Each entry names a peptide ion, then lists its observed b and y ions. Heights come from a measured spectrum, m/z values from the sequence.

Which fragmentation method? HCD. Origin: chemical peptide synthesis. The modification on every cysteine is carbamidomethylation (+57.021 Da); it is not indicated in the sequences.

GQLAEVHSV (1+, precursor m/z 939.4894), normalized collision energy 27
```text
299.171 ... 0.08 <b3>
342.177 ... 1.00 <y3>
441.246 ... 0.30 <y4>
499.251 ... 0.13 <b5>
570.288 ... 0.13 <y5>
598.320 ... 0.22 <b6>
641.325 ... 0.10 <y6>
735.378 ... 0.91 <b7>
754.409 ... 0.09 <y7>
822.410 ... 0.52 <b8>
```

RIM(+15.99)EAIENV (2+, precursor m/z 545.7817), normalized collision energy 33
```text
118.086 ... 0.22 <y1>
232.129 ... 0.30 <y2>
270.192 ... 0.04 <b2>
273.639 ... 0.09 <b4^2>
309.157 ... 0.19 <b5^2>
361.172 ... 0.03 <y3>
417.228 ... 0.04 <b3>
545.293 ... 0.10 <y5>
546.270 ... 0.55 <b4>
617.308 ... 0.95 <b5>
730.392 ... 1.00 <b6>
859.434 ... 0.77 <b7>
973.477 ... 0.29 <b8>
```

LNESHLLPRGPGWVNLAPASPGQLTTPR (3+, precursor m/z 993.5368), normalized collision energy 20
```text
175.119 ... 0.01 <y1>
228.134 ... 0.01 <b2>
272.172 ... 0.02 <y2>
357.177 ... 0.01 <b3>
373.219 ... 0.01 <y3>
435.246 ... 0.01 <y8^2>
444.209 ... 0.01 <b4>
474.267 ... 0.01 <y4>
478.762 ... 0.01 <y9^2>
562.807 ... 0.16 <y11^2>
581.268 ... 0.04 <b5>
587.351 ... 0.01 <y5>
598.325 ... 0.04 <y12^2>
694.352 ... 0.10 <b6>
729.386 ... 0.03 <b13^2>
778.920 ... 0.08 <b14^2>
807.436 ... 0.16 <b7>
835.942 ... 0.07 <b15^2>
869.484 ... 0.11 <y8>
892.484 ... 0.25 <b16^2>
928.002 ... 1.00 <b17^2>
931.500 ... 0.01 <y18^2>
956.516 ... 0.06 <y9>
976.529 ... 0.02 <b18^2>
1012.047 ... 0.04 <b19^2>
1027.553 ... 0.02 <y10>
1055.563 ... 0.07 <b20^2>
1060.590 ... 0.01 <b9>
1086.587 ... 0.22 <y21^2>
1117.611 ... 0.01 <b10>
1124.606 ... 0.65 <y11>
1143.129 ... 0.09 <y22^2>
1195.643 ... 0.10 <y12>
1196.630 ... 0.06 <b23^2>
1199.671 ... 0.06 <y23^2>
1268.201 ... 0.02 <y24^2>
1308.727 ... 0.02 <y13>
1311.717 ... 0.01 <y25^2>
1422.770 ... 0.03 <y14>
1521.838 ... 0.01 <y15>
1556.833 ... 0.01 <b14>
1783.960 ... 0.01 <b16>
1854.997 ... 0.03 <b17>
```

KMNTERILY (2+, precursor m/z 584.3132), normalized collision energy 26
```text
182.081 ... 0.09 <y1>
260.143 ... 0.10 <b2>
295.165 ... 0.07 <y2>
374.186 ... 0.04 <b3>
380.692 ... 0.04 <b6^2>
437.234 ... 0.11 <b7^2>
493.776 ... 0.79 <b8^2>
564.350 ... 0.06 <y4>
604.276 ... 0.04 <b5>
693.393 ... 0.09 <y5>
760.377 ... 0.04 <b6>
794.441 ... 0.18 <y6>
873.461 ... 0.08 <b7>
908.484 ... 0.88 <y7>
986.545 ... 0.05 <b8>
1039.524 ... 1.00 <y8>
```

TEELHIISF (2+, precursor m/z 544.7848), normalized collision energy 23
```text
166.086 ... 0.39 <y1>
231.098 ... 0.29 <b2>
253.118 ... 1.00 <y2>
305.645 ... 0.01 <b5^2>
360.140 ... 0.05 <b3>
362.187 ... 0.05 <b6^2>
366.202 ... 0.04 <y3>
418.729 ... 0.07 <b7^2>
462.245 ... 0.19 <b8^2>
473.224 ... 0.02 <b4>
479.286 ... 0.01 <y4>
494.261 ... 0.01 <y8^2>
610.283 ... 0.09 <b5>
616.345 ... 0.04 <y5>
723.367 ... 0.29 <b6>
729.429 ... 0.05 <y6>
836.451 ... 0.98 <b7>
858.472 ... 0.34 <y7>
923.483 ... 0.35 <b8>
987.515 ... 0.03 <y8>
```